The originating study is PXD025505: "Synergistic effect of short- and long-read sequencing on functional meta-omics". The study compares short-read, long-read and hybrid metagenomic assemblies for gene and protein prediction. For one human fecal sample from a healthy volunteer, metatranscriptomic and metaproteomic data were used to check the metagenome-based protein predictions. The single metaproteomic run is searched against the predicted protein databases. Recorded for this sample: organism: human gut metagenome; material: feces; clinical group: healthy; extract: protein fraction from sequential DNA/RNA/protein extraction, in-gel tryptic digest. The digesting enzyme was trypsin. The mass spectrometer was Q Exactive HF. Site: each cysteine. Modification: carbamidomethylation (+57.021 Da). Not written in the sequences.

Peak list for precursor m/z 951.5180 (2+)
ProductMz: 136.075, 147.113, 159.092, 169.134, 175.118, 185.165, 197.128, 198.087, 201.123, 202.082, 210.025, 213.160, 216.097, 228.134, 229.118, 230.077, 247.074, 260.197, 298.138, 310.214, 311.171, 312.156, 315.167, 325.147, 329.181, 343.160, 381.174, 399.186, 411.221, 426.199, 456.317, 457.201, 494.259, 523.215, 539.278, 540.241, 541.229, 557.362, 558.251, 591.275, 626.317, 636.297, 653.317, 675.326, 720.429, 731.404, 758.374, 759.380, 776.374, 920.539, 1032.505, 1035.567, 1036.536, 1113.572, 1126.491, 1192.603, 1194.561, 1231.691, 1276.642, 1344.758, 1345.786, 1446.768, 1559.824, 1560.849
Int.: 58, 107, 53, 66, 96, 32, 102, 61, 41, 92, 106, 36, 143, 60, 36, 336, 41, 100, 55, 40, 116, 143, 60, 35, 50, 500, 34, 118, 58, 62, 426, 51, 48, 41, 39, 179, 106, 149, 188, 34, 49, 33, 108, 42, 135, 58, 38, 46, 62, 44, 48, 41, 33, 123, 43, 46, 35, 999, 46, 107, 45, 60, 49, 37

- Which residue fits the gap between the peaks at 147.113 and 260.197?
  Here the gap is 113.084, a match for leucine or isoleucine (L/I) with its residue mass of 113.084.

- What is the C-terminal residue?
  Lysine (K)

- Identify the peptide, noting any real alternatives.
  NDINTLPVDSIYTPVLK (99%)

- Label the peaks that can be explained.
  Imm-Y	136.075
y(1)	147.113
int(PV-CO)	169.134
int(VL-CO)	185.165
int(PV)	197.128
int(NT-H2O)	198.087
int(SI)	201.123
a(2)	202.082
int(VL)	213.160
int(NT)	216.097
int(IN)	228.134
int(DI)	229.118
b(2)	230.077
y(2)	260.197
int(LPV)	310.214
int(INT-H2O)	311.171
int(PVD)	312.156
a(3)	315.167
b(3)-H2O	325.147
int(INT)	329.181
b(3)	343.160
int(PVDS)	399.186
y(4)	456.317
b(4)	457.201
b(5)-H2O	540.241
b(5)-NH3	541.229
y(5)	557.362
b(5)	558.251
b(6)-H2O	653.317
y(6)	720.429
y(8)	920.539
y(9)	1035.567
y(11)	1231.691
y(12)	1344.758

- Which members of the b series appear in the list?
  b2, b3, b4 and b5.